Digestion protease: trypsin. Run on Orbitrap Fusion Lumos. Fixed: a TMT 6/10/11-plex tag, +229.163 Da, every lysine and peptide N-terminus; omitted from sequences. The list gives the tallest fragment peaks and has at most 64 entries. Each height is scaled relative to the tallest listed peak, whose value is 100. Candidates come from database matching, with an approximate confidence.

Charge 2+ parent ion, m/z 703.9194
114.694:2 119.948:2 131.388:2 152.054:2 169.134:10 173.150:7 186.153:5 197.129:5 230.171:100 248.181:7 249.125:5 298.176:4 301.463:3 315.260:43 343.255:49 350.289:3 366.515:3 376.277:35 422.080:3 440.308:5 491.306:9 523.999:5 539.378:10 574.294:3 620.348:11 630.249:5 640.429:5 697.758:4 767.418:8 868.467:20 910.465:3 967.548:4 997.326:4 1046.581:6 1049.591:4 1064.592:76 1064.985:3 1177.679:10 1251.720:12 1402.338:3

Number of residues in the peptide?
Length: 8 residues.

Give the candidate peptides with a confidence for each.
LPVTFEDK - 0.99

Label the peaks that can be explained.
ion	m/z
y1	376.277
y2	491.306
y3	620.348
y4	767.418
y5	868.467
y6	967.548
y7	1064.592
b1	343.255
b2	440.308
b3	539.378
b4	640.429
y7-H2O	1046.581
a1	315.260
internal PV-CO	169.134
internal PV	197.129
internal TF	249.125
internal PVT	298.176
internal PVTFE	574.294
cleaved tag	230.171

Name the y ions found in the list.
y1, y2, y3, y4, y5, y6 and y7.

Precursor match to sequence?
theoretical_mz=703.9184; error=+1.4 ppm.

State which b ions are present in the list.
b1, b2, b3 and b4.

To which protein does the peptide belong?
Intersectin-1 (ITSN1, A0A8C0T5U3), residues 346 to 353; it is shared, with other genes numbering 2.